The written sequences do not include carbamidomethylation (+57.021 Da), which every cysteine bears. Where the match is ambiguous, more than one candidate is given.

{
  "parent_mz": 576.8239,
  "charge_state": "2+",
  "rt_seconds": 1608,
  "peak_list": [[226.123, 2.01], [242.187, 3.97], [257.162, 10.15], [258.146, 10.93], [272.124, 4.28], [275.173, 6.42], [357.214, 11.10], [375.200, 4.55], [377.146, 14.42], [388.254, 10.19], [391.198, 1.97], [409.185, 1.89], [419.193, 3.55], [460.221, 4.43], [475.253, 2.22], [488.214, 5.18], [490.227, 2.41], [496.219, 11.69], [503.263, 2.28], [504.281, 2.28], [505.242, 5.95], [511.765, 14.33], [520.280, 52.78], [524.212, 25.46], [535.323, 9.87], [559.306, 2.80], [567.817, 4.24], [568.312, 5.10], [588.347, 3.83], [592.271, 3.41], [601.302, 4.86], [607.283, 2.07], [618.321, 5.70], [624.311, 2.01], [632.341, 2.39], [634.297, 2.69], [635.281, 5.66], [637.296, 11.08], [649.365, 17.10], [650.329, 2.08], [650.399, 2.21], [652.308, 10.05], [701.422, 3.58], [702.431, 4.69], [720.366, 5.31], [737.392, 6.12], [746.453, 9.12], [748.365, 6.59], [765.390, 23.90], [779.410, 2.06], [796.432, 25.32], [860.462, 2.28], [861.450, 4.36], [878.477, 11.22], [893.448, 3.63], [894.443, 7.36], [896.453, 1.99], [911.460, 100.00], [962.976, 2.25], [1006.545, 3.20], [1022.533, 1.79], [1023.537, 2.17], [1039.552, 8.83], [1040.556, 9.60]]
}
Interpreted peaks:
- y2, 275.173
- y3, 388.254
- y4, 535.323
- y5, 649.365
- y6, 796.432
- y7, 911.460
- y8, 1039.552
- y8²⁺, 520.280
- b2, 242.187
- b3, 357.214
- b4, 504.281
- b5, 618.321
- b6, 765.390
- b7, 878.477
- b8, 1006.545
- y2-H2O, 257.162
- y2-NH3, 258.146
- y5-NH3, 632.341
- y6-NH3, 779.410
- y7-H2O, 893.448
- y7-NH3, 894.443
- y8-NH3, 1022.533
- y8-NH3²⁺, 511.765
- b5-NH3, 601.302
- b6-NH3, 748.365
- b7-H2O, 860.462
- b7-NH3, 861.450
- a6, 737.392
- precursor-H2O²⁺, 567.817
- precursor-NH3²⁺, 568.312
- internal NFL, 375.200
- internal DFN, 377.146
- internal KDF, 391.198
- internal FNF, 409.185
- internal NFLQ, 503.263
- internal KDFN, 505.242
- internal DFNF, 524.212
- y8-NH3 iso1, 1023.537
- y8 iso1, 1040.556
Putative peptide: LKDFNFLQK
Estimated confidence: low
Other candidates: LKDFNFIQK - low

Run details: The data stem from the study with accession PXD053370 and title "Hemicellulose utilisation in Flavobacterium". The analysed material came from Flavobacterium sp. F52. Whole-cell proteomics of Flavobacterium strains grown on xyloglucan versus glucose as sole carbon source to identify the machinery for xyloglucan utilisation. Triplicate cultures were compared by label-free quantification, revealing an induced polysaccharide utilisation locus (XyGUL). Experimental condition: strain: DSM2064 (UW101); material: whole cells; medium: minimal A medium with xyloglucan. Protein cleavage by trypsin. Analysis was carried out on Orbitrap Fusion.